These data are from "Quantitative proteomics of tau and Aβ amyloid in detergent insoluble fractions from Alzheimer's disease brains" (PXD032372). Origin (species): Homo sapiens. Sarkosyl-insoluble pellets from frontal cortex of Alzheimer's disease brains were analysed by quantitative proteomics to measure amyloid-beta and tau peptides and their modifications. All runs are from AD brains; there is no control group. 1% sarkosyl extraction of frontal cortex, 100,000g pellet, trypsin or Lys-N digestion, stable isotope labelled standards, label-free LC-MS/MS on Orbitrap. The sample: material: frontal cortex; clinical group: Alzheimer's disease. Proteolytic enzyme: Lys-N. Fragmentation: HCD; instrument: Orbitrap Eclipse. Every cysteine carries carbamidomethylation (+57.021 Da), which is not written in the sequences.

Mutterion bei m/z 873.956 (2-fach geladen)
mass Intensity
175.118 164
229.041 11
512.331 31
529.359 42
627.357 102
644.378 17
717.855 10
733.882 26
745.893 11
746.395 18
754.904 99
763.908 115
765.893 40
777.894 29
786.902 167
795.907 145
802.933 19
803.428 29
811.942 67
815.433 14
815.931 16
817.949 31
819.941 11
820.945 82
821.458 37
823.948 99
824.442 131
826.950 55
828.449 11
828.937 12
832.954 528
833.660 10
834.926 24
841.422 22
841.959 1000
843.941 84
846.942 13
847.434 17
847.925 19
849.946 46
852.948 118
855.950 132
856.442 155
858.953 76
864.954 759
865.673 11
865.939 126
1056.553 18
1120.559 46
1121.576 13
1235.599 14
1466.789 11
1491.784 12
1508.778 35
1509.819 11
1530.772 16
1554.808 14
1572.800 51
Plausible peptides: {"KLGGRDSRSGSPM[Oxidation]ARR": "60%"}
Observed mass: 1745.897 Da
Fragment ions: 175.118 (y1) | 512.331 (b5) | 627.357 (b6) | 777.894 (b15-H2O++) | 786.902 (b15++) | 841.959 (precursor-CH4SO++) | 864.954 (precursor-H2O++) | 1120.559 (y10) | 1235.599 (y11) | 1554.808 (y15-CH4SO) | 1572.800 (b15)